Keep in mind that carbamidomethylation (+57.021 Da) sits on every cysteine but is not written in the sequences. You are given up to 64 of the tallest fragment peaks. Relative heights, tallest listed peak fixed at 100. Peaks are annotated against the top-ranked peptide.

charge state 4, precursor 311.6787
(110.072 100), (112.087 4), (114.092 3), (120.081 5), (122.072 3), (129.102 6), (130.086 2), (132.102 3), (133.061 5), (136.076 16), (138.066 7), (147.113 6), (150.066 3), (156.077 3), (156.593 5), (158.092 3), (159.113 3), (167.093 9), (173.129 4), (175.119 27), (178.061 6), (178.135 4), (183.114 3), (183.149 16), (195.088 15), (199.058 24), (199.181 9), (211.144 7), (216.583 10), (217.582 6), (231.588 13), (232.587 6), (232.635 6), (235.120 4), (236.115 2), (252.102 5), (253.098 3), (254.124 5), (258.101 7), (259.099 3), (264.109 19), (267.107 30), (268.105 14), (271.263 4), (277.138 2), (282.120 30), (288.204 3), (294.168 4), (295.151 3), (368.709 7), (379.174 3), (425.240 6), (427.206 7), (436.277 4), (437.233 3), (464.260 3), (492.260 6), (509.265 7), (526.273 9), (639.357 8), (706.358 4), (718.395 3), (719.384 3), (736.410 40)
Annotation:
175.119: y(1)
156.593: y(2)(2+)
427.206: y(3)
526.273: y(4)
639.357: y(5)
736.410: y(6)
368.709: y(6)(2+)
509.265: y(9)(2+)
158.092: y(1)-17
295.151: y(2)-17
718.395: y(6)-18
719.384: y(6)-17
294.168: b(6)-18(2+)
199.181: a(2)
264.109: internal-SGH-18
282.120: internal-SGH
379.174: internal-SGHP
425.240: internal-PLVD
110.072: imm. H
112.087: imm. R-17
Possible sequences:
1) ILSGHPLVDHR, probability 99%
Mods: none; Chemical formula: C55H90N18O15; Observed mass: 1242.686 Da

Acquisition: The proteins had been digested by trypsin. The instrument in this experiment was Q Exactive HF; ions were fragmented by HCD.